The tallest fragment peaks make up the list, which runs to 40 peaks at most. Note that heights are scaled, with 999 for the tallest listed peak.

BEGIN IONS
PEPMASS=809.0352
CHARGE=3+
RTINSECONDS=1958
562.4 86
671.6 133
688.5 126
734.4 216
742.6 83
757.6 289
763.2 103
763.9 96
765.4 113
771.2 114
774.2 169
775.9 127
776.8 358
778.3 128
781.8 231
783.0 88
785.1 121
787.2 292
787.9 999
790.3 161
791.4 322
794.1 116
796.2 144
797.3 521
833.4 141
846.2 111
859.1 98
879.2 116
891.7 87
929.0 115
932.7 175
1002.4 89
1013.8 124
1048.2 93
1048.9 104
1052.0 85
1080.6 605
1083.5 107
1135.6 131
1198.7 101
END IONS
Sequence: HQGVM(+15.99)VGMGQK(+58.01)DSYVGDEAQSK
Estimated confidence: very low, 30%
Competing matches: something else - medium, 70%
Observed mass: 2424.084 Da
Matched peaks:
562.4  y5
734.4  y7
833.4  y8
1083.5  y10
1198.7  y11
929.0  y17++
1002.4  y18++
1052.0  y19++
1080.6  y20++
797.3  b14++
846.2  b15++
932.7  b17++
787.9  b14-H2O++

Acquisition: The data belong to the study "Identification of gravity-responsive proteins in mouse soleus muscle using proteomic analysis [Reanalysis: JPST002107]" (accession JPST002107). Sample origin: Mus musculus. Proteolysis was carried out with trypsin. Acquisition details: instrument LTQ Orbitrap Elite, fragmentation CID. Fragment tolerance: 0.5 m/z.